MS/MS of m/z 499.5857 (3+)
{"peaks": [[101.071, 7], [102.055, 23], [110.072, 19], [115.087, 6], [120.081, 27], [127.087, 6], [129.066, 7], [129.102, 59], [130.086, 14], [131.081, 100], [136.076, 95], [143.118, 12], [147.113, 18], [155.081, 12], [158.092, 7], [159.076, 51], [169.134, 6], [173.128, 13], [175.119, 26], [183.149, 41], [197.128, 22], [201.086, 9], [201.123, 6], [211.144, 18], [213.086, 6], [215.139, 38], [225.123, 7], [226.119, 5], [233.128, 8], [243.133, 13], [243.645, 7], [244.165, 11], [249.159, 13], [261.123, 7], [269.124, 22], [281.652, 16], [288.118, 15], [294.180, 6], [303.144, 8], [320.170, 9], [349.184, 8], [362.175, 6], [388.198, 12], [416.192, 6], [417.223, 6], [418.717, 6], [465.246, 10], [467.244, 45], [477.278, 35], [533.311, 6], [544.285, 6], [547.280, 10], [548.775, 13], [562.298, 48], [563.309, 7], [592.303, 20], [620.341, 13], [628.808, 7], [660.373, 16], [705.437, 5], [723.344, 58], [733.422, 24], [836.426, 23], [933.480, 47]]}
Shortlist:
- SAEIYPIMDKSSR [99%]
Modified residues: none
Elemental formula: C64H105N17O22S
Calculated monoisotopic mass: 1495.7341 Da
Cleavages seen: 10 of 12
Taxon: Homo sapiens
Measured neutral mass: 1495.735 Da
Residues whose order the peaks leave open: S1-A2
Ions assigned: imm. E at 102.055, a2 at 131.081, imm. Y at 136.076, y1-NH3 at 158.092, b2 at 159.076, y1 at 175.119, internal PI-CO at 183.149, internal AE at 201.086, internal PI at 211.144, internal EI-CO at 215.139, internal EI-H2O at 225.123, internal YP-CO at 233.128, internal EI at 243.133, internal YP at 261.123, b3 at 288.118, y3 at 349.184, y6++ at 362.175, y7++ at 418.717, y8++ at 467.244, y4 at 477.278, y9++ at 548.775, y5 at 592.303, y6 at 723.344, y7 at 836.426, y8 at 933.480

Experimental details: The sample was obtained from Homo sapiens. The sample: material: peripheral blood mononuclear cells; treatment: inflammatory stimulation; extract: cytoplasmic protein fraction; method: Q Exactive, shotgun LC-MS/MS. Peptides were produced with trypsin as the protease. For these spectra the fragmentation method was HCD.